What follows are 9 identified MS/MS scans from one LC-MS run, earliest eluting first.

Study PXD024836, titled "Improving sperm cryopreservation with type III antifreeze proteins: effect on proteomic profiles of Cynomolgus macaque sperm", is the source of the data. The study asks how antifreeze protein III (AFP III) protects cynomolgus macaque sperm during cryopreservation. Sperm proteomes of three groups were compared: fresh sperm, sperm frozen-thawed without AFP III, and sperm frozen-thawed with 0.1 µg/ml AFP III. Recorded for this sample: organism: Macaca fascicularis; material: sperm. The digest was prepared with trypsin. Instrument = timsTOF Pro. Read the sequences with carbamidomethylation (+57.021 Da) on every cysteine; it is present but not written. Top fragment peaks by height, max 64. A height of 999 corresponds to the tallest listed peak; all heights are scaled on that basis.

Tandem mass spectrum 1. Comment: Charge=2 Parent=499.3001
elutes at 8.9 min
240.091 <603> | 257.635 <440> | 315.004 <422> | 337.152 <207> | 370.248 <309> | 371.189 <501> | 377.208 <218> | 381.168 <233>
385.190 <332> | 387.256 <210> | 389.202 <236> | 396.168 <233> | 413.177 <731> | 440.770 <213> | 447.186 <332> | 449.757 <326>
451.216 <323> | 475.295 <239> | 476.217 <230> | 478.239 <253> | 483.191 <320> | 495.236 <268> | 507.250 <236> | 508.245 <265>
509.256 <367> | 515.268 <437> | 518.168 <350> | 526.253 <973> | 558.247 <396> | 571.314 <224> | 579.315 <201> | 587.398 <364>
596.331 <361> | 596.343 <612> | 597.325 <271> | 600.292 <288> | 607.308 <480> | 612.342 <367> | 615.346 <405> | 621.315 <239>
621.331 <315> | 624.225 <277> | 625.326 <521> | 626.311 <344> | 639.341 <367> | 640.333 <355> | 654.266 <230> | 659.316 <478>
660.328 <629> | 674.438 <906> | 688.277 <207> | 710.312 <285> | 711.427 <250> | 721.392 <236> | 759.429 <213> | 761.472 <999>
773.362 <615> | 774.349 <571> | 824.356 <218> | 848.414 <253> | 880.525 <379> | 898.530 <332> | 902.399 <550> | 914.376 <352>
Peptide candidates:
  VHSSTLLIK - 0.90
PTMs: none; Theoretical neutral mass: 996.5968 Da; Matched intensity: 14%
Fragment matches:
| m/z | ion |
|---|---|
| 674.438 | y6+ |
| 761.472 | y7+ |
| 898.530 | y8+ |
| 625.326 | b6+ |
| 880.525 | y8-H2O+ |
| 440.770 | y8-H2O++ |

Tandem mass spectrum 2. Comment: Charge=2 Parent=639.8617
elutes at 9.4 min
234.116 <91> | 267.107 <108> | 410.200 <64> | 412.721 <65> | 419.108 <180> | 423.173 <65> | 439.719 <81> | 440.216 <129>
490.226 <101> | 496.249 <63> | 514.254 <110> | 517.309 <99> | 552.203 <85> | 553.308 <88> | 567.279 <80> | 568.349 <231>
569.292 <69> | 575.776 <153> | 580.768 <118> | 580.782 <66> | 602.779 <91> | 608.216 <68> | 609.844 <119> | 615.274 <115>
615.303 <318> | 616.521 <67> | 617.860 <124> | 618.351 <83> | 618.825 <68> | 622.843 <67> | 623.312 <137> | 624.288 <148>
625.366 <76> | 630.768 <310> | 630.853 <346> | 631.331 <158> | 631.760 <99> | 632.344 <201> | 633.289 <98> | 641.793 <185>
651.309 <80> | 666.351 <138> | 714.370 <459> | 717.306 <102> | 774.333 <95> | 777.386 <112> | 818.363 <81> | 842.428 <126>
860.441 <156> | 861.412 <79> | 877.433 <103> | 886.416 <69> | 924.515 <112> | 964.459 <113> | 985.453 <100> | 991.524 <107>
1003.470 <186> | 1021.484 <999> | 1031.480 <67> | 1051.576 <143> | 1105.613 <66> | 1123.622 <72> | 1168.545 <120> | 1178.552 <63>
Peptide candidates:
  RAPISDHTLLR - 0.90
PTMs: none; Theoretical neutral mass: 1277.7204 Da; Matched intensity: 15%
Fragment matches:
| m/z | ion |
|---|---|
| 1051.576 | y9+ |
| 777.386 | b7+ |
| 991.524 | b9+ |
| 412.721 | y7-NH3++ |
| 1105.613 | y10-NH3+ |
| 553.308 | y10-NH3++ |
| 623.312 | b6-NH3+ |
| 860.441 | b8-H2O+ |
| 861.412 | b8-NH3+ |
| 630.853 | precursor-H2O++ |

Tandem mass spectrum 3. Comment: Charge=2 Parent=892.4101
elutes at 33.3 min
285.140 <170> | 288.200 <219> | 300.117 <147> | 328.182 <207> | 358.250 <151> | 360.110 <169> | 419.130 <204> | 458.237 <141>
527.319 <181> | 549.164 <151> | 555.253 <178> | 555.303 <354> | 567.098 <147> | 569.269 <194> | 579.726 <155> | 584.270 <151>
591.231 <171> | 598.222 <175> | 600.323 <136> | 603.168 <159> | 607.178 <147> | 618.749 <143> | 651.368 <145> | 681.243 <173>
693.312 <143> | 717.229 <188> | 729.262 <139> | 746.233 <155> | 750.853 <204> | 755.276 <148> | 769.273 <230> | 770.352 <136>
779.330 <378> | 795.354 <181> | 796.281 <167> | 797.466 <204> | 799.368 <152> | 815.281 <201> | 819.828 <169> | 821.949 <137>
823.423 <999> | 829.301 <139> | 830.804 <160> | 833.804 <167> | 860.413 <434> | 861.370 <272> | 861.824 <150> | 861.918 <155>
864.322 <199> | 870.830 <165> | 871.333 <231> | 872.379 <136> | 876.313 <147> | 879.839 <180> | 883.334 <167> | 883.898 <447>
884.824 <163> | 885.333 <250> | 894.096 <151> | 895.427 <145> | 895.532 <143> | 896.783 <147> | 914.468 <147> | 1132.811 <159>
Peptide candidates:
  WPSPSSTAM[Oxidation]PPPEDLR - 0.90
PTMs: oxidation on M9; Theoretical neutral mass: 1782.8247 Da; Matched intensity: 21%
Fragment matches:
| m/z | ion |
|---|---|
| 288.200 | y2+ |
| 823.423 | y7+ |
| 750.853 | y14++ |
| 799.368 | y15++ |
| 555.253 | b5+ |
| 860.413 | precursor-CH4SO++ |
| 883.898 | precursor-NH3++ |

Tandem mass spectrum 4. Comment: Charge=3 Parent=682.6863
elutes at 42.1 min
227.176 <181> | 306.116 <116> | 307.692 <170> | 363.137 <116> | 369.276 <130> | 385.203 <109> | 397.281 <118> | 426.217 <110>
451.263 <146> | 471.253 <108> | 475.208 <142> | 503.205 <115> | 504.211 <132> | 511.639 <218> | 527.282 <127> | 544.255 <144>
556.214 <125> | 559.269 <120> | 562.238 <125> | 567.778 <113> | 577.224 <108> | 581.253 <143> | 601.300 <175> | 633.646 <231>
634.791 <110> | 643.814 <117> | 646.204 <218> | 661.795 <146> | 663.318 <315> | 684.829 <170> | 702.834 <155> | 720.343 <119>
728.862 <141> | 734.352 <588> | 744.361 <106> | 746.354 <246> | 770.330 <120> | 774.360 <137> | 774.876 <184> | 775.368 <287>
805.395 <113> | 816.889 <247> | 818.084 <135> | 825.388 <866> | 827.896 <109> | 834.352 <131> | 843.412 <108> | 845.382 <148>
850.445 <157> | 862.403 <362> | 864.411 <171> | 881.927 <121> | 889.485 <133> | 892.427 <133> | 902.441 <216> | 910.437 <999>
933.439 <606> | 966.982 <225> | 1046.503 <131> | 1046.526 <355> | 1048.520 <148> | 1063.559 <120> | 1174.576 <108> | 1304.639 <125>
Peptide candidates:
  LLGLTGSTEQIAQATHSYR - 0.99
PTMs: none; Theoretical neutral mass: 2045.0542 Da; Matched intensity: 49%
Fragment matches:
| m/z | ion |
|---|---|
| 663.318 | y5+ |
| 734.352 | y6+ |
| 862.403 | y7+ |
| 933.439 | y8+ |
| 1046.526 | y9+ |
| 1174.576 | y10+ |
| 702.834 | y12++ |
| 746.354 | y13++ |
| 774.876 | y14++ |
| 825.388 | y15++ |
| 881.927 | y16++ |
| 910.437 | y17++ |
| 966.982 | y18++ |
| 227.176 | b2+ |
| 397.281 | b4+ |
| 544.255 | y4-H2O+ |
| 845.382 | y7-NH3+ |
| 643.814 | y11-NH3++ |
| 816.889 | y15-NH3++ |

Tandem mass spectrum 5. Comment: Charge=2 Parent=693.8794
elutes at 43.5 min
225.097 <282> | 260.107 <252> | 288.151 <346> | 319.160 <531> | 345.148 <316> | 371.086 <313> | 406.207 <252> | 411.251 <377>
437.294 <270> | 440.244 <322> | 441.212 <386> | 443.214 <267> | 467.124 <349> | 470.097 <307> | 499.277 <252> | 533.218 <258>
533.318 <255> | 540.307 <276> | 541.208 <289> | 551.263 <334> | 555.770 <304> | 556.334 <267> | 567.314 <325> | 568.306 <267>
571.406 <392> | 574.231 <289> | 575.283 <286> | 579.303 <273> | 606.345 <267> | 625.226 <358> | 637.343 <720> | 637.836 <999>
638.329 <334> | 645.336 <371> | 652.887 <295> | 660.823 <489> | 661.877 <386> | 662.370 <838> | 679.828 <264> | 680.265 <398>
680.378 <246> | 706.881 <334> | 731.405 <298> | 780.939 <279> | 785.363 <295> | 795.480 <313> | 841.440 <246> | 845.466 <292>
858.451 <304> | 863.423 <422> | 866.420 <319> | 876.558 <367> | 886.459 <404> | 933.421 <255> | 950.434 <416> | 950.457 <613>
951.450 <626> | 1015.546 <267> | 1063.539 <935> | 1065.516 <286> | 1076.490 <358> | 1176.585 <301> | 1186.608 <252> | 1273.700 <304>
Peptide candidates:
  IPIISNAM[Oxidation]LVGDK - 0.90
PTMs: oxidation on M8; Theoretical neutral mass: 1385.7588 Da; Matched intensity: 17%
Fragment matches:
| m/z | ion |
|---|---|
| 319.160 | y3+ |
| 863.423 | y8+ |
| 950.457 | y9+ |
| 1063.539 | y10+ |
| 637.343 | y12++ |
| 886.459 | y9-CH4SO+ |
| 933.421 | y9-NH3+ |

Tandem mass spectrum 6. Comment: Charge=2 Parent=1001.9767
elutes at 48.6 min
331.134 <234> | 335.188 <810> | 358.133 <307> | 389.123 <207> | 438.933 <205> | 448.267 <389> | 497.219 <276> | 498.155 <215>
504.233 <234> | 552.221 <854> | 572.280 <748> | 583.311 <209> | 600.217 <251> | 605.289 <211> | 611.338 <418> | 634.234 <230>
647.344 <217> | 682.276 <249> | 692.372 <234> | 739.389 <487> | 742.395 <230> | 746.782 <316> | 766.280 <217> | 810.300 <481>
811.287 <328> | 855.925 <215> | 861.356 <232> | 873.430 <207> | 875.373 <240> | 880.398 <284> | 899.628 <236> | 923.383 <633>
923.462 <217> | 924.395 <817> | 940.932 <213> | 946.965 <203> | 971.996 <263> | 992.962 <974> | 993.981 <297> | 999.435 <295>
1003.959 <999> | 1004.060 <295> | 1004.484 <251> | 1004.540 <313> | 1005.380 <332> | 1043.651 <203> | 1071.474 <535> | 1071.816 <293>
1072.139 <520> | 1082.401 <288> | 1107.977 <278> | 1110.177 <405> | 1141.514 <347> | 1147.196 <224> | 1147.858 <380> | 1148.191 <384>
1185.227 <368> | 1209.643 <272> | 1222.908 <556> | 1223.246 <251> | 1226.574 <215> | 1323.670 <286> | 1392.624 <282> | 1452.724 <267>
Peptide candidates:
  GTTYEEEINNIQYITSK - 0.90
PTMs: none; Theoretical neutral mass: 2001.9531 Da; Matched intensity: 24%
Fragment matches:
| m/z | ion |
|---|---|
| 335.188 | y3+ |
| 448.267 | y4+ |
| 611.338 | y5+ |
| 739.389 | y6+ |
| 552.221 | b5+ |
| 810.300 | b7+ |
| 923.383 | b8+ |
| 1392.624 | b12+ |
| 992.962 | precursor-H2O++ |

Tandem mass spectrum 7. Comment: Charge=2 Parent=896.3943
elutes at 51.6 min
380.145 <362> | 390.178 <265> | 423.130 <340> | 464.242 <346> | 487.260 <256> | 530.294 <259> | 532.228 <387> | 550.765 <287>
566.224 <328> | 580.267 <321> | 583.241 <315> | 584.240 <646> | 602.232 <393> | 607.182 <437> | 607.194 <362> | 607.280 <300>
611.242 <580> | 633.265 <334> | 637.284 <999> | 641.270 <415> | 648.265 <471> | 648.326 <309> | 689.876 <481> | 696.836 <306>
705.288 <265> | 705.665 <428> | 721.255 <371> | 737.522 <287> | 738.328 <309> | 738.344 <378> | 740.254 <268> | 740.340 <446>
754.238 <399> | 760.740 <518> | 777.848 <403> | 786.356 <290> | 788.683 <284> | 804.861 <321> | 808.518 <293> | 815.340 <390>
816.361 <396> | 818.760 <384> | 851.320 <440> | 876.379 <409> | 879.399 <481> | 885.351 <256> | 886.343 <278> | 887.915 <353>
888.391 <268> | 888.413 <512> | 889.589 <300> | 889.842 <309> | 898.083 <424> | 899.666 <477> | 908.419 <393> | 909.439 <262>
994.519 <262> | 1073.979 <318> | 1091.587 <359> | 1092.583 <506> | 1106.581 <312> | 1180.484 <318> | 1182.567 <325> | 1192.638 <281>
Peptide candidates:
  YGQDFCLGITGGFDNK - 0.90
PTMs: only the fixed ones; Theoretical neutral mass: 1790.7934 Da; Matched intensity: 14%
Fragment matches:
| m/z | ion |
|---|---|
| 580.267 | y5+ |
| 637.284 | y6+ |
| 738.344 | y7+ |
| 786.356 | y14++ |
| 611.242 | b5+ |
| 777.848 | y14-NH3++ |
| 754.238 | b6-NH3+ |

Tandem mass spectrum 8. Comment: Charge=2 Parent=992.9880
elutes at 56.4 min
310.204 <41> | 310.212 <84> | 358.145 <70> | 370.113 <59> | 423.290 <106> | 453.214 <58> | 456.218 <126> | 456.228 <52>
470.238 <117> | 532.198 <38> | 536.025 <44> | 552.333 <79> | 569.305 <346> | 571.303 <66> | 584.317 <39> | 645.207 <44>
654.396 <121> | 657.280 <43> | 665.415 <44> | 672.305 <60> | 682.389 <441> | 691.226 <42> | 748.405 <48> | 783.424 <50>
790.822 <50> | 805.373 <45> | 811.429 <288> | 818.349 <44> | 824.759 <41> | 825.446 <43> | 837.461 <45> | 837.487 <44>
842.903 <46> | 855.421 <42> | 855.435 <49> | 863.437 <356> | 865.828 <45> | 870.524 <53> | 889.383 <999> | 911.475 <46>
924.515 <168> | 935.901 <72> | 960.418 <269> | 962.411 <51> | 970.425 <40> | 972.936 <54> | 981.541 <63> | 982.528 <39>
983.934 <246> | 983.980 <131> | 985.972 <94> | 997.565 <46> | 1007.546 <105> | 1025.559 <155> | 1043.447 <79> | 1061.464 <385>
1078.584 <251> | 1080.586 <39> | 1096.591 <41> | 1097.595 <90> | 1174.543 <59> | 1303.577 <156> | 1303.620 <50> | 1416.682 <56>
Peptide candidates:
  VCPVLIELTAPDSNDDVK - 0.90
PTMs: only the fixed ones; Theoretical neutral mass: 1983.9823 Da; Matched intensity: 67%
Fragment matches:
| m/z | ion |
|---|---|
| 889.383 | y8+ |
| 960.418 | y9+ |
| 1061.464 | y10+ |
| 1174.543 | y11+ |
| 1303.577 | y12+ |
| 1416.682 | y13+ |
| 863.437 | y16++ |
| 456.228 | b4+ |
| 569.305 | b5+ |
| 682.389 | b6+ |
| 811.429 | b7+ |
| 924.515 | b8+ |
| 1025.559 | b9+ |
| 1096.591 | b10+ |
| 1043.447 | y10-H2O+ |
| 1007.546 | b9-H2O+ |
| 1078.584 | b10-H2O+ |
| 654.396 | a6+ |
| 997.565 | a9+ |
| 983.980 | precursor-H2O++ |
| 423.290 | int. PVLI |
| 470.238 | int. CPVL |
| 552.333 | int. PVLIE |
| 665.415 | int. PVLIEL |

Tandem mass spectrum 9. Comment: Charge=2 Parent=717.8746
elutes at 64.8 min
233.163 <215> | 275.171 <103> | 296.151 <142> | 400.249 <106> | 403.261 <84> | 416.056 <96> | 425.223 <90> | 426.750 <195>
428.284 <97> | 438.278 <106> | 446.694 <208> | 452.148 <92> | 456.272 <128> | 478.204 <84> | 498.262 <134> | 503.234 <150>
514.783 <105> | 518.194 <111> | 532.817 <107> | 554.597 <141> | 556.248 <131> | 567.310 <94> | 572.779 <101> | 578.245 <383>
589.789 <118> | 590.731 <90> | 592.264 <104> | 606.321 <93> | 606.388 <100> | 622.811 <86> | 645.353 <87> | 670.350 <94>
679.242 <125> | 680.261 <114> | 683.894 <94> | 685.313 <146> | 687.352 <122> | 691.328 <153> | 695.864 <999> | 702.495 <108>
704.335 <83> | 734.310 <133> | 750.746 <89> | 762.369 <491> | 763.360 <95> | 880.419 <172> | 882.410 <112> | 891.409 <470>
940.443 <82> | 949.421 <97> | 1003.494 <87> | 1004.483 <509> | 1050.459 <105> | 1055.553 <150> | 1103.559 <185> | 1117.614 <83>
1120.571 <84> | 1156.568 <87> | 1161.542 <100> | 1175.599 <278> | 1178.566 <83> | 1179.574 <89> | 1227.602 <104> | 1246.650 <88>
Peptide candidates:
  FLAVLEALSDSNR - 0.99
PTMs: none; Theoretical neutral mass: 1433.7514 Da; Matched intensity: 26%
Fragment matches:
| m/z | ion |
|---|---|
| 578.245 | y5+ |
| 691.328 | y6+ |
| 762.369 | y7+ |
| 891.409 | y8+ |
| 1004.483 | y9+ |
| 1103.559 | y10+ |
| 1156.568 | y11-H2O+ |
| 233.163 | a2+ |